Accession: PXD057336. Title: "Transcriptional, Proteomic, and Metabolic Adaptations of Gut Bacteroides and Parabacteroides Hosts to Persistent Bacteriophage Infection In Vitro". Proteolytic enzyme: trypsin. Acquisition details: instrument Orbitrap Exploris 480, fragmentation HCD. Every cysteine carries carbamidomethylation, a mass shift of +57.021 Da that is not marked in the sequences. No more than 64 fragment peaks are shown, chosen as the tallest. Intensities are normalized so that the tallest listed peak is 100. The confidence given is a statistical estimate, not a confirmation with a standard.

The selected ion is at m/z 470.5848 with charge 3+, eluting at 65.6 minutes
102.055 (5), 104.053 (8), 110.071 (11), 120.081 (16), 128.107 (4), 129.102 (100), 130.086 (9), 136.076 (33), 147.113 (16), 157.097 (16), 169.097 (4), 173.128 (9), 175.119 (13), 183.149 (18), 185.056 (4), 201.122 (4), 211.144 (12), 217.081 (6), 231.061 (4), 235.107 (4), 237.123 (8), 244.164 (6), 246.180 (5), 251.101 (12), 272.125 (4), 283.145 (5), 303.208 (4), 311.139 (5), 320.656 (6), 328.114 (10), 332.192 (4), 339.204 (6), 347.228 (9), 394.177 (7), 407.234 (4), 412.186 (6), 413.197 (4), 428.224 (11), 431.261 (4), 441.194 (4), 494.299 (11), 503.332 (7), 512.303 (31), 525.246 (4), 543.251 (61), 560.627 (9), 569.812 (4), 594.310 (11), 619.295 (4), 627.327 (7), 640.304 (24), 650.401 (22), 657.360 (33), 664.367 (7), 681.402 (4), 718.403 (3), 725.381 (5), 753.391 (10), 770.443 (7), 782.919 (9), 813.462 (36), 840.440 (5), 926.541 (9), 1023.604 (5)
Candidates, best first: {"RGVDDPLYFTVK": "almost certain"}
Calculated monoisotopic mass: 1408.7351 Da; Precursor mass error: -1.8 ppm; Matched intensity: 53%; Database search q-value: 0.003; Neutral mass: 1408.733 Da; Order taken from the database: G2-D4
Matched peaks: y1 147.11 | y2 246.18 | y3 347.23 | y4 494.30 | y5 657.36 | y6 770.44 | y11 2+ 627.33 | b4 428.22 | b5 543.25 | b6 640.30 | b6 2+ 320.66 | b7 753.39 | y1-H2O 129.10 | y1-NH3 130.09 | b5-H2O 525.25 | internal GVD 272.13 | internal DDP 328.11 | internal YFT-H2O 394.18 | internal YFT 412.19 | internal DDPL 441.19 | imm. F 120.08 | imm. Y 136.08